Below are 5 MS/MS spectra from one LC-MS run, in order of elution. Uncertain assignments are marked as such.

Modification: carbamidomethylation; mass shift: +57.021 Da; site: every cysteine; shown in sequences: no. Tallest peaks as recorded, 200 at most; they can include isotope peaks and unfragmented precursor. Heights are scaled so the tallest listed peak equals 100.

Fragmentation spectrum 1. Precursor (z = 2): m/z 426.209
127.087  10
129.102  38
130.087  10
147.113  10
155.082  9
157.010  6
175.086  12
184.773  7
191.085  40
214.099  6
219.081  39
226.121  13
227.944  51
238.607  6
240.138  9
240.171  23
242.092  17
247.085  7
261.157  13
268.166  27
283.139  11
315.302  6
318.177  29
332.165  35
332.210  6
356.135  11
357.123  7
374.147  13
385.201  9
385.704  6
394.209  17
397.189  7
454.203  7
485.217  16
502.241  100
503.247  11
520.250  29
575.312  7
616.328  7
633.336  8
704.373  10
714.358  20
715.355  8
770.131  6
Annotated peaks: {"147.11": "y1+ +K", "261.16": "y2+ +N", "318.18": "y3+ +G", "520.25": "y4+ +W[Oxidation]", "633.34": "y5+ +I", "704.37": "y6+ +A", "219.08": "b2+ +M[Oxidation]A", "332.17": "b3+ +I", "129.10": "y1-H2O+", "130.09": "y1-NH3+", "502.24": "y4-H2O+", "155.08": "b2-CH4SO+", "268.17": "b3-CH4SO+", "191.09": "a2+", "394.21": "precursor-CH4SO++", "374.15": "internal-W[Oxidation]GN", "503.25": "y4-H2O+ isotope"}
What it could be: {"M[Oxidation]AIW[Oxidation]GNK": "90%"}

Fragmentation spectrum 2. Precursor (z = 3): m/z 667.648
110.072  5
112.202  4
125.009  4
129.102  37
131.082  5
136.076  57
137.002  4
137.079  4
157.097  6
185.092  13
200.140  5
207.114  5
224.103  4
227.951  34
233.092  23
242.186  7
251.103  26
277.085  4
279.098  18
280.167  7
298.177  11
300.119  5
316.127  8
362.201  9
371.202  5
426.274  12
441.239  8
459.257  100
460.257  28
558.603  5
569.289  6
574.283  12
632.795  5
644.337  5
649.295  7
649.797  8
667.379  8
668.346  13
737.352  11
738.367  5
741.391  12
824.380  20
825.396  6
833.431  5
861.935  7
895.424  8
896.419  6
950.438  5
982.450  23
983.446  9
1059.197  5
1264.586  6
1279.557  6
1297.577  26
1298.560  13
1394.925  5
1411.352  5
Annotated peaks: {"362.20": "y4+", "459.26": "y5+ +P", "574.28": "y6+ +D", "737.35": "y7+ +Y", "824.38": "y8+ +S", "895.42": "y9+ +A", "982.45": "y10+ +S", "1297.58": "y12+ +PW[Dioxidation]", "649.30": "y12++", "861.94": "y16++", "279.10": "b2+ +YD", "1264.59": "b11+", "632.80": "b11++", "129.10": "y1-H2O+", "200.14": "y2-H2O+", "441.24": "y5-H2O+", "1279.56": "y12-H2O+", "251.10": "a2+", "157.10": "internal-PS-CO", "185.09": "internal-PS", "242.19": "internal-LK", "280.17": "internal-PSL-H2O", "298.18": "internal-PSL", "300.12": "internal-DPS", "316.13": "internal-PW[Dioxidation]", "426.27": "internal-PSLK", "741.39": "internal-PSLKPW[Dioxidation]", "136.08": "Imm-Y", "137.08": "Imm-Y isotope", "460.26": "y5+ isotope", "649.80": "y12++ isotope", "983.45": "y10+ isotope"}
What it could be: {"YDPSLKPW[Dioxidation]SASYDPGSAK": "90%"}

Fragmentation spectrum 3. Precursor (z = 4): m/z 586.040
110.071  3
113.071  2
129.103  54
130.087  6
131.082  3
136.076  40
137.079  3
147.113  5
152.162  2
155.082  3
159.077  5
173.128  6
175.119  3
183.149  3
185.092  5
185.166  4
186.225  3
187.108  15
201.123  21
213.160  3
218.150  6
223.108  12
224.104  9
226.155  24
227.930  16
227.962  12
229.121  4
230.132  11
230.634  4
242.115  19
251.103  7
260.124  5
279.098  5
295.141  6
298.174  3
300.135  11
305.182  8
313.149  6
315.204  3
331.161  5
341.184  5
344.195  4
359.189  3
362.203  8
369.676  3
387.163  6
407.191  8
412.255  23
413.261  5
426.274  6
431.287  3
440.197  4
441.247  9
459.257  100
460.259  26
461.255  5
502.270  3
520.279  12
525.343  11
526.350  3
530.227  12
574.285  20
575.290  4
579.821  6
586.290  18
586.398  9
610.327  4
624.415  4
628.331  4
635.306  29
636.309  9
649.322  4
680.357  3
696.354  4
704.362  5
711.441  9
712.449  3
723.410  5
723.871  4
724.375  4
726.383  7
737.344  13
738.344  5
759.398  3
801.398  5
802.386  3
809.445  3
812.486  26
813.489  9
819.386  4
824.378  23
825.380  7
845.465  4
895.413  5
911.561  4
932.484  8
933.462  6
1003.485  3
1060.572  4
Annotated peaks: {"147.11": "y1+ +K", "218.15": "y2+ +A", "305.18": "y3+ +S", "362.20": "y4+ +G", "459.26": "y5+ +P", "230.13": "y5++", "574.29": "y6+ +D", "737.34": "y7+ +Y", "824.38": "y8+ +S", "895.41": "y9+ +A", "229.12": "b2+ +DI", "520.28": "b4+ +KY", "635.31": "b5+ +D", "819.39": "b7+ +PS", "932.48": "b8+ +L", "1060.57": "b9+ +K", "680.36": "b11++ +PW[Oxidation]", "723.87": "b12++ +S", "759.40": "b13++ +A", "129.10": "y1-H2O+", "130.09": "y1-NH3+", "344.20": "y4-H2O+", "441.25": "y5-H2O+", "502.27": "b4-H2O+", "201.12": "a2+", "131.08": "internal-SA-CO", "155.08": "internal-PG", "159.08": "internal-SA", "185.09": "internal-PS", "223.11": "internal-SY-CO", "224.10": "internal-PGS-H2O", "226.16": "internal-KP", "242.12": "internal-PGS", "251.10": "internal-SY", "279.10": "internal-YD", "298.17": "internal-PSL", "300.14": "internal-PW[Oxidation]", "313.15": "internal-PGSA", "407.19": "internal-KYD", "426.27": "internal-PSLK", "136.08": "Imm-Y", "137.08": "Imm-Y isotope", "230.63": "y5++ isotope", "460.26": "y5+ isotope", "575.29": "y6+ isotope", "636.31": "b5+ isotope", "724.38": "b12++ isotope", "738.34": "y7+ isotope", "825.38": "y8+ isotope"}
What it could be: {"DIKYDPSLKPW[Oxidation]SASYDPGSAK": "70%"}

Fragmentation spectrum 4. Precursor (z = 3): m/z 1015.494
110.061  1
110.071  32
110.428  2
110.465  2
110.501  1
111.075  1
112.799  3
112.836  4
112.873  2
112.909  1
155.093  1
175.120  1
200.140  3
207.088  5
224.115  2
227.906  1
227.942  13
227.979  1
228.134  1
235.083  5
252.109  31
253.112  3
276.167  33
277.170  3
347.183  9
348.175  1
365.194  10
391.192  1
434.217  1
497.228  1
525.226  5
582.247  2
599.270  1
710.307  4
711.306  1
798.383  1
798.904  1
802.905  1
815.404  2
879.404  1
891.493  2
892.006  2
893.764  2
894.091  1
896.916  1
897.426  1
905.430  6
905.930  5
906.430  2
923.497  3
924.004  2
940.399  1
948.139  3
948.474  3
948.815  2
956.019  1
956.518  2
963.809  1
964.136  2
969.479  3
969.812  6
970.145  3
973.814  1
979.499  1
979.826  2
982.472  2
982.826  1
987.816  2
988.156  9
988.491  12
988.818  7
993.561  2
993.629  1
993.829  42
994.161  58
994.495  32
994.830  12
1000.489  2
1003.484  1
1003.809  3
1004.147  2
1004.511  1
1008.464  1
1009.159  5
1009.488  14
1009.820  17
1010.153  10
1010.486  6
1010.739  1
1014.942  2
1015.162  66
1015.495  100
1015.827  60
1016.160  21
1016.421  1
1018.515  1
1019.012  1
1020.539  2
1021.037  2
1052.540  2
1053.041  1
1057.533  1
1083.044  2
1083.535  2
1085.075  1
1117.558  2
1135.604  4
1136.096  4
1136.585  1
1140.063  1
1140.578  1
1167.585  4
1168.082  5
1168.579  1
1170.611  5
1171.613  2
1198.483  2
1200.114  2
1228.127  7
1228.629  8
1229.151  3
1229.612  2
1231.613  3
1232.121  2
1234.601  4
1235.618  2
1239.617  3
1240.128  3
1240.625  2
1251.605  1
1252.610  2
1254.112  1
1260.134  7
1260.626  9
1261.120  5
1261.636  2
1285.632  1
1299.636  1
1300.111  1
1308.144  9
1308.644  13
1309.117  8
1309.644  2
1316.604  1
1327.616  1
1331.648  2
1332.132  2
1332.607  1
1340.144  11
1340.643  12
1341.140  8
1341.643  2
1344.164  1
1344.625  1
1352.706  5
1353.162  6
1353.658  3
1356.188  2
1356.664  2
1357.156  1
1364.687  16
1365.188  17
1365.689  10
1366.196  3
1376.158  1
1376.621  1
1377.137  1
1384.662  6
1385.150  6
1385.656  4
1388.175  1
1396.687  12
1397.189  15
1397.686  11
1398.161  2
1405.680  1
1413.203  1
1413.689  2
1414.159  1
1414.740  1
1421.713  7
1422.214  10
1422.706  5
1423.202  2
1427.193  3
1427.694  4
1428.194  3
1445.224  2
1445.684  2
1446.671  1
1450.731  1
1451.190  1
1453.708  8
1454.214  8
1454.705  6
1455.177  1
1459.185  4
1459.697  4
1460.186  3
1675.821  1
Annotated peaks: {"175.12": "y1+ +R", "276.17": "y2+ +T", "391.19": "y3+ +D", "879.40": "y7+", "1234.60": "y10+ +ILE", "802.91": "y13++ +RVD", "923.50": "y15++ +KI", "1052.54": "y17++ +EE", "1167.59": "y19++ +TE", "1231.61": "y20++ +Q", "1260.13": "y21++ +G", "1340.14": "y22++ +C", "893.76": "y22+++", "1396.69": "y23++ +L", "1453.71": "y24++ +N", "969.48": "y24+++", "252.11": "b2+ +HN", "365.19": "b3+ +L", "525.23": "b4+ +C", "582.25": "b5+ +G", "710.31": "b6+ +Q", "940.40": "b8+ +TE", "1198.48": "b10+ +EE", "798.38": "b13++ +KIR", "905.43": "b15++ +VD", "1018.52": "b17++ +IL", "1083.04": "b18++ +E", "1140.06": "b19++ +N", "1384.66": "b23++", "815.40": "y7-CH4SO+", "1057.53": "y9-CH4SO+", "1170.61": "y10-CH4SO+", "1332.61": "y11-NH3+", "979.50": "y16-NH3++", "1020.54": "y17-CH4SO++", "1228.13": "y21-CH4SO++", "1251.61": "y21-NH3++", "1308.14": "y22-CH4SO++", "1364.69": "y23-CH4SO++", "1388.18": "y23-NH3++", "1421.71": "y24-CH4SO++", "235.08": "b2-NH3+", "347.18": "b3-H2O+", "896.92": "b15-NH3++", "1376.16": "b23-NH3++", "224.12": "a2+", "497.23": "a4+", "993.83": "precursor-CH4SO+++", "1009.16": "precursor-H2O+++", "1009.49": "precursor-NH3+++", "1015.16": "precursor+++", "200.14": "internal-NL-CO", "228.13": "internal-NL", "110.07": "Imm-H", "253.11": "b2+ isotope", "277.17": "y2+ isotope", "711.31": "b6+ isotope", "894.09": "y22+++ isotope", "897.43": "b15-NH3++ isotope", "905.93": "b15++ isotope", "906.43": "b15++ 2nd isotope", "924.00": "y15++ isotope", "969.81": "y24+++ isotope", "970.15": "y24+++ 2nd isotope", "994.16": "precursor-CH4SO+++ isotope", "994.50": "precursor-CH4SO+++ 2nd isotope", "994.83": "precursor-CH4SO+++ 3rd isotope", "1009.82": "precursor-NH3+++ isotope", "1010.15": "precursor-NH3+++ 2nd isotope", "1010.49": "precursor-NH3+++ 3rd isotope", "1015.50": "precursor+++ isotope", "1015.83": "precursor+++ 2nd isotope", "1016.16": "precursor+++ 3rd isotope", "1019.01": "b17++ isotope", "1021.04": "y17-CH4SO++ isotope", "1053.04": "y17++ isotope", "1168.08": "y19++ isotope", "1168.58": "y19++ 2nd isotope", "1171.61": "y10-CH4SO+ isotope", "1228.63": "y21-CH4SO++ isotope", "1232.12": "y20++ isotope", "1260.63": "y21++ isotope", "1261.12": "y21++ 2nd isotope", "1308.64": "y22-CH4SO++ isotope", "1340.64": "y22++ isotope", "1341.14": "y22++ 2nd isotope", "1341.64": "y22++ 3rd isotope", "1365.19": "y23-CH4SO++ isotope", "1365.69": "y23-CH4SO++ 2nd isotope", "1366.20": "y23-CH4SO++ 3rd isotope", "1397.19": "y23++ isotope", "1397.69": "y23++ 2nd isotope", "1422.21": "y24-CH4SO++ isotope", "1422.71": "y24-CH4SO++ 2nd isotope", "1423.20": "y24-CH4SO++ 3rd isotope", "1454.21": "y24++ isotope", "1454.71": "y24++ 2nd isotope"}
What it could be: {"HNLCGQTEEEKIRVDILENQVM[Oxidation]DTR via the M+1 peak": "99%"}

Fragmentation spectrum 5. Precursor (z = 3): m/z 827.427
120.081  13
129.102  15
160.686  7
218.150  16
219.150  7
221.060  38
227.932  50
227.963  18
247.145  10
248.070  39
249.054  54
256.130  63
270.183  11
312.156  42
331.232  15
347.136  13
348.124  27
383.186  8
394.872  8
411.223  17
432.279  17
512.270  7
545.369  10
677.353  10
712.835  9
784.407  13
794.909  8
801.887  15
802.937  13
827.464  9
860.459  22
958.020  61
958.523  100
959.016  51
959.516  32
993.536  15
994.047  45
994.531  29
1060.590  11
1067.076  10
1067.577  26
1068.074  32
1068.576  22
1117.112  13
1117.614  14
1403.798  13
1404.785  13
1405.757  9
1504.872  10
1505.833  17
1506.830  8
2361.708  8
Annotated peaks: {"218.15": "y2+ +AK", "331.23": "y3+ +L", "432.28": "y4+ +T", "545.37": "y5+ +L", "1060.59": "y10+", "1505.83": "y14+", "802.94": "y15++ +V", "860.46": "y16++ +D", "958.52": "y18++ +PV", "994.05": "y19++ +A", "1067.58": "y20++ +F", "1117.11": "y21++ +V", "248.07": "b2+ +SC", "347.14": "b3+ +V", "129.10": "y1-H2O+", "312.16": "internal-PVD", "411.22": "internal-PVDV", "512.27": "internal-PVDVT", "120.08": "Imm-F", "1068.07": "y20++ isotope", "1068.58": "y20++ 2nd isotope", "1117.61": "y21++ isotope", "1506.83": "y14+ isotope"}
What it could be: {"SCVFAPVDVTSEKDVQ[Deamidated]TALTLAK": "95%"}

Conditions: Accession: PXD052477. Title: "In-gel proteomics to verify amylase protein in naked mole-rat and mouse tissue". Organisms in this study: Mus musculus and Heterocephalus glaber. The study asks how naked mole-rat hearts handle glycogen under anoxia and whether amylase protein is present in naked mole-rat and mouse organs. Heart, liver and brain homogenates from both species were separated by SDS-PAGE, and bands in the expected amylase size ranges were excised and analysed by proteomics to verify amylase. Sample conditions: extract: in-gel tryptic digest. Digestion of the proteins employed trypsin. Spectra were acquired by HCD fragmentation; the instrument was Orbitrap Exploris 480.